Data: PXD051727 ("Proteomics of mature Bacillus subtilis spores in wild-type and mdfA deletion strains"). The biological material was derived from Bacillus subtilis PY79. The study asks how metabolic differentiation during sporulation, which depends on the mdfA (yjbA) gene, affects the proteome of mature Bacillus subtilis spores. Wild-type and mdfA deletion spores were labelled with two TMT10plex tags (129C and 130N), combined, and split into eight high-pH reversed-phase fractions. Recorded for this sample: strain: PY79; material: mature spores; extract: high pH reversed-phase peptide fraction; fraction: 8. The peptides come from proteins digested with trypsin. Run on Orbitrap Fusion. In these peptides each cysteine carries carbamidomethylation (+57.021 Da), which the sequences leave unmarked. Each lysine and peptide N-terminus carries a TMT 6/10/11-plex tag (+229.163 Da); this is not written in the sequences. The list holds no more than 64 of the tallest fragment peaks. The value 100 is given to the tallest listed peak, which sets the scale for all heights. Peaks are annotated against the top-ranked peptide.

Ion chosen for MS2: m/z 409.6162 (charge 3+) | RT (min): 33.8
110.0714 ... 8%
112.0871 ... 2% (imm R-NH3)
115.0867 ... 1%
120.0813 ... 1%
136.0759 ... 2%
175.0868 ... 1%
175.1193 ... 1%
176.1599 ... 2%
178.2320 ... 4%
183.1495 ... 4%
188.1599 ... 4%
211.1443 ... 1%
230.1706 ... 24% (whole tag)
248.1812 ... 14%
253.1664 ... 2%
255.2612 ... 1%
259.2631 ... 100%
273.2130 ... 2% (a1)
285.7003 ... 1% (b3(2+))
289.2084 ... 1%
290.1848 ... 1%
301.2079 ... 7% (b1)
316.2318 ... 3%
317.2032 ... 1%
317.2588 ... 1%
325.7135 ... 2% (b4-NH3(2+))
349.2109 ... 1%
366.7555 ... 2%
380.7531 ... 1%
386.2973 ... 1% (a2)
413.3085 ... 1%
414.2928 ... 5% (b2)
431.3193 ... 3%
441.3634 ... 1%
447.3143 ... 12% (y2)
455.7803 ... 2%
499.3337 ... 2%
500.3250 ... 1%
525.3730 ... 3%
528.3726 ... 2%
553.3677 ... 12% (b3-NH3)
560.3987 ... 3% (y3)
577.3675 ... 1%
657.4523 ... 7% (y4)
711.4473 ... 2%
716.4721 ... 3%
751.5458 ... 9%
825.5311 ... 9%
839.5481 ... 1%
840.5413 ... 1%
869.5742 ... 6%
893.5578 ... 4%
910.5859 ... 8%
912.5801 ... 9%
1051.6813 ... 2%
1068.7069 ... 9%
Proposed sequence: ALRPIAK - fairly high, 95%
Modified residues: only the fixed ones; Mass error: -0.7 ppm; Matched intensity: 25%; Bonds covered: 5 of 6; Protein match: Glucose-6-phosphate 1-dehydrogenase (zwf, P54547); Location: 272-278; Neutral mass: 1225.827 Da; Residues whose order the peaks leave open: A6-K7